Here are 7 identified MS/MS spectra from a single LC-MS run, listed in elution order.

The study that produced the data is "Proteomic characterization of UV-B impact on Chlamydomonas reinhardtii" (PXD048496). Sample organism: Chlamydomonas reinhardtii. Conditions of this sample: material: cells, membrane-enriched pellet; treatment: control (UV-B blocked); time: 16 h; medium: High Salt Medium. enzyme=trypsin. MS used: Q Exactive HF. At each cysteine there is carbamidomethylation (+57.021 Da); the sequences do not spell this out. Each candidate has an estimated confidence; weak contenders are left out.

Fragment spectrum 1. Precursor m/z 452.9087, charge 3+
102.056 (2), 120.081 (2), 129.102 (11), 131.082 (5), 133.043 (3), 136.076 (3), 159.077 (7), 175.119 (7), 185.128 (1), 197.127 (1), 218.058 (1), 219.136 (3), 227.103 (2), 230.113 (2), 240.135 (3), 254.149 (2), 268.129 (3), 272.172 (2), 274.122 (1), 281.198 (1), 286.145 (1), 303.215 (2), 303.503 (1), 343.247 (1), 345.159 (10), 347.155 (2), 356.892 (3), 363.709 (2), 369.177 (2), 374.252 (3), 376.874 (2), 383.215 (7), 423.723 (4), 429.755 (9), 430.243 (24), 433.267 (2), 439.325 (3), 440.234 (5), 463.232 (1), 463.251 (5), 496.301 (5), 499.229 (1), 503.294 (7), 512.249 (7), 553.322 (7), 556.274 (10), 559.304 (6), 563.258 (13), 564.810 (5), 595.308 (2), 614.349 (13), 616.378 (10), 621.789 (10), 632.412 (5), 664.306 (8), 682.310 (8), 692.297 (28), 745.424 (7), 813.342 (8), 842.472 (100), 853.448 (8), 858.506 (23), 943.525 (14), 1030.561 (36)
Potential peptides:
#1 SAAPSTPELEAKR	0.99
What each peak is:
102.056 2 imm(E)
120.081 2 n/a
129.102 11 n/a
131.082 5 a2
133.043 3 n/a
136.076 3 n/a
159.077 7 b2
175.119 7 y1
185.128 1 n/a
197.127 1 n/a
218.058 1 n/a
219.136 3 n/a
227.103 2 int. PE
230.113 2 b3
240.135 3 int. AAP
254.149 2 n/a
268.129 3 n/a
272.172 2 n/a
274.122 1 n/a
281.198 1 n/a
286.145 1 n/a
303.215 2 y2
303.503 1 n/a
343.247 1 n/a
345.159 10 n/a
347.155 2 n/a
356.892 3 n/a
363.709 2 n/a
369.177 2 n/a
374.252 3 y3
376.874 2 n/a
383.215 7 n/a
423.723 4 n/a
429.755 9 n/a
430.243 24 n/a
433.267 2 n/a
439.325 3 n/a
440.234 5 n/a
463.232 1 n/a
463.251 5 n/a
496.301 5 n/a
499.229 1 n/a
503.294 7 y4
512.249 7 n/a
553.322 7 n/a
556.274 10 n/a
559.304 6 n/a
563.258 13 n/a
564.810 5 n/a
595.308 2 n/a
614.349 13 n/a
616.378 10 y5
621.789 10 n/a
632.412 5 n/a
664.306 8 n/a
682.310 8 n/a
692.297 28 n/a
745.424 7 y6
813.342 8 n/a
842.472 100 y7
853.448 8 n/a
858.506 23 n/a
943.525 14 y8
1030.561 36 y9

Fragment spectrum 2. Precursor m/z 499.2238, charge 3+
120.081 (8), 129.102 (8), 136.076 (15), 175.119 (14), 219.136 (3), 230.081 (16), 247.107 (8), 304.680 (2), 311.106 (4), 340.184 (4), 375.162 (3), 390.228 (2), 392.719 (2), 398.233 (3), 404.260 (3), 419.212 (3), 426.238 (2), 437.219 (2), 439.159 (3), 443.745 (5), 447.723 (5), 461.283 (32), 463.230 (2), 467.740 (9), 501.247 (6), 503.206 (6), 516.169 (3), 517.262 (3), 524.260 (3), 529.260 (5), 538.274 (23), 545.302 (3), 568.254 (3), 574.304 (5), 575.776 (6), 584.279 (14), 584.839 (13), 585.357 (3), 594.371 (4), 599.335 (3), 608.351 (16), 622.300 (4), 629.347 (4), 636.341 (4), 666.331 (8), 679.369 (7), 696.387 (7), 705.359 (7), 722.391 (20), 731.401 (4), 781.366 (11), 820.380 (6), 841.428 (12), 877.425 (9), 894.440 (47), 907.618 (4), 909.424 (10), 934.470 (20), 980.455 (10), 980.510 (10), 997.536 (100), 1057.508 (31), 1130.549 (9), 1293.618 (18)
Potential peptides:
#1 YM[Oxidation]QYGDNFGTKR	0.99
What each peak is:
120.081 8 imm(F)
129.102 8 n/a
136.076 15 imm(Y)
175.119 14 y1
219.136 3 n/a
230.081 16 n/a
247.107 8 b2-64
304.680 2 y5^2
311.106 4 b2
340.184 4 n/a
375.162 3 n/a
390.228 2 n/a
392.719 2 n/a
398.233 3 n/a
404.260 3 y3
419.212 3 y7^2
426.238 2 n/a
437.219 2 n/a
439.159 3 b3
443.745 5 n/a
447.723 5 y8^2
461.283 32 y4
463.230 2 n/a
467.740 9 n/a
501.247 6 n/a
503.206 6 n/a
516.169 3 n/a
517.262 3 n/a
524.260 3 n/a
529.260 5 y9^2
538.274 23 n/a
545.302 3 n/a
568.254 3 n/a
574.304 5 n/a
575.776 6 n/a
584.279 14 y10-18^2
584.839 13 n/a
585.357 3 n/a
594.371 4 n/a
599.335 3 n/a
608.351 16 y5
622.300 4 n/a
629.347 4 n/a
636.341 4 n/a
666.331 8 n/a
679.369 7 n/a
696.387 7 n/a
705.359 7 y6-17
722.391 20 y6
731.401 4 n/a
781.366 11 n/a
820.380 6 y7-17
841.428 12 n/a
877.425 9 y8-17
894.440 47 y8
907.618 4 n/a
909.424 10 n/a
934.470 20 n/a
980.455 10 n/a
980.510 10 n/a
997.536 100 n/a
1057.508 31 y9
1130.549 9 n/a
1293.618 18 n/a

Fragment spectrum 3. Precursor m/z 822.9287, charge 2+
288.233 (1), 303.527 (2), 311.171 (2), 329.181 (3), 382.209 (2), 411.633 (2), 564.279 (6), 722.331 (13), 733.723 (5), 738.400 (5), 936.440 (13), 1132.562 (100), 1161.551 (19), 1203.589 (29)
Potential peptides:
#1 ALSGIAPVVDASSSQSR	0.90
What each peak is:
288.233 1 n/a
303.527 2 n/a
311.171 2 b4-18
329.181 3 b4
382.209 2 n/a
411.633 2 n/a
564.279 6 y5
722.331 13 y7
733.723 5 n/a
738.400 5 n/a
936.440 13 y9
1132.562 100 y11
1161.551 19 n/a
1203.589 29 y12

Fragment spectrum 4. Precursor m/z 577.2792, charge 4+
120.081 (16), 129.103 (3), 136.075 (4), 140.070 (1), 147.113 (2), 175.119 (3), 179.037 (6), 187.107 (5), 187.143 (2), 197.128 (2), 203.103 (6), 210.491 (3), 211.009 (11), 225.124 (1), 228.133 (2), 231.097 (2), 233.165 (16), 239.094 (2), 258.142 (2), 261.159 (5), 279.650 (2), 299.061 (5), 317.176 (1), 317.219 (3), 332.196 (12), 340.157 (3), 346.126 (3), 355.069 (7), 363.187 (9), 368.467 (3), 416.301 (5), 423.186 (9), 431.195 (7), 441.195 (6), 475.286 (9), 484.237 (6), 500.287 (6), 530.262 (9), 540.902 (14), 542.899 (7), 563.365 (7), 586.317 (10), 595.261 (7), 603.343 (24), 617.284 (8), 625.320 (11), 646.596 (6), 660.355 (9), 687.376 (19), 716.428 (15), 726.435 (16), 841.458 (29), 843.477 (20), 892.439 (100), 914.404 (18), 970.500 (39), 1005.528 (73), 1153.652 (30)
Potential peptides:
#1 TEDVTNTKGNEFEDYFLKR	0.99
What each peak is:
120.081 16 imm(F)
129.103 3 n/a
136.075 4 imm(Y)
140.070 1 n/a
147.113 2 n/a
175.119 3 y1
179.037 6 n/a
187.107 5 n/a
187.143 2 n/a
197.128 2 n/a
203.103 6 a2
210.491 3 n/a
211.009 11 n/a
225.124 1 n/a
228.133 2 n/a
231.097 2 b2
233.165 16 n/a
239.094 2 n/a
258.142 2 n/a
261.159 5 n/a
279.650 2 n/a
299.061 5 n/a
317.176 1 n/a
317.219 3 n/a
332.196 12 n/a
340.157 3 n/a
346.126 3 b3
355.069 7 n/a
363.187 9 n/a
368.467 3 n/a
416.301 5 y3
423.186 9 n/a
431.195 7 n/a
441.195 6 n/a
475.286 9 n/a
484.237 6 n/a
500.287 6 n/a
530.262 9 n/a
540.902 14 n/a
542.899 7 n/a
563.365 7 y4
586.317 10 n/a
595.261 7 b11^2
603.343 24 n/a
617.284 8 n/a
625.320 11 n/a
646.596 6 n/a
660.355 9 n/a
687.376 19 n/a
716.428 15 n/a
726.435 16 y5
841.458 29 y6
843.477 20 n/a
892.439 100 n/a
914.404 18 n/a
970.500 39 y7
1005.528 73 n/a
1153.652 30 n/a

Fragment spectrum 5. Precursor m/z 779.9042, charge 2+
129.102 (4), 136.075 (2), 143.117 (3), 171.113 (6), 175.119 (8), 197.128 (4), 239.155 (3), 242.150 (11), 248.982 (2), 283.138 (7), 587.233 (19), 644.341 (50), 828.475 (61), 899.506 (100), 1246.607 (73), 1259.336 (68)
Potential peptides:
#1 GLAATDMAALAAQQAR	0.90
What each peak is:
129.102 4 n/a
136.075 2 n/a
143.117 3 a2
171.113 6 b2
175.119 8 y1
197.128 4 n/a
239.155 3 n/a
242.150 11 b3
248.982 2 n/a
283.138 7 n/a
587.233 19 n/a
644.341 50 y6
828.475 61 y8
899.506 100 y9
1246.607 73 n/a
1259.336 68 n/a

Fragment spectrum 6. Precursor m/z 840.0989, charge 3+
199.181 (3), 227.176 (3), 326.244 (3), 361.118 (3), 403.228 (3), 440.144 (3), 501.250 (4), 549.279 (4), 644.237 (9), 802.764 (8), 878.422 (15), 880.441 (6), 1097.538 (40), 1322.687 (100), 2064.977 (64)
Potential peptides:
#1 LIVQPCAEADVPKPPVEEELER	0.90
What each peak is:
199.181 3 a2
227.176 3 b2
326.244 3 b3
361.118 3 int. CAE
403.228 3 n/a
440.144 3 n/a
501.250 4 n/a
549.279 4 y9^2
644.237 9 int. PCAEAD
802.764 8 n/a
878.422 15 n/a
880.441 6 n/a
1097.538 40 b10
1322.687 100 y11
2064.977 64 y18

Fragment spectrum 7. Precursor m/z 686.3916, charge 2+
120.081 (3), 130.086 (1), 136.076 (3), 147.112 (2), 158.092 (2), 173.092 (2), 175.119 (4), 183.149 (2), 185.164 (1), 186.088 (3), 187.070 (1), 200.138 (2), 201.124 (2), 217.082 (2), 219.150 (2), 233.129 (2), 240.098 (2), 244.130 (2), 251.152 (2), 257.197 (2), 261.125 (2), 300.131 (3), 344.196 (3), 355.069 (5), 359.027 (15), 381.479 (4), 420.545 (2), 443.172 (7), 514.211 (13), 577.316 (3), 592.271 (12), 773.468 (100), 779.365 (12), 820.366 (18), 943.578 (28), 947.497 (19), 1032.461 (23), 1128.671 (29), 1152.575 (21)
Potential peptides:
#1 TAANAGIPFVVVGR	0.90
What each peak is:
120.081 3 imm(F)
130.086 1 n/a
136.076 3 n/a
147.112 2 n/a
158.092 2 y1-17
173.092 2 b2
175.119 4 y1
183.149 2 n/a
185.164 1 n/a
186.088 3 int. AN
187.070 1 n/a
200.138 2 n/a
201.124 2 n/a
217.082 2 n/a
219.150 2 n/a
233.129 2 n/a
240.098 2 n/a
244.130 2 b3
251.152 2 n/a
257.197 2 n/a
261.125 2 n/a
300.131 3 n/a
344.196 3 int. PFV
355.069 5 n/a
359.027 15 n/a
381.479 4 n/a
420.545 2 n/a
443.172 7 n/a
514.211 13 n/a
577.316 3 n/a
592.271 12 n/a
773.468 100 y7
779.365 12 n/a
820.366 18 n/a
943.578 28 y9
947.497 19 n/a
1032.461 23 n/a
1128.671 29 y11
1152.575 21 n/a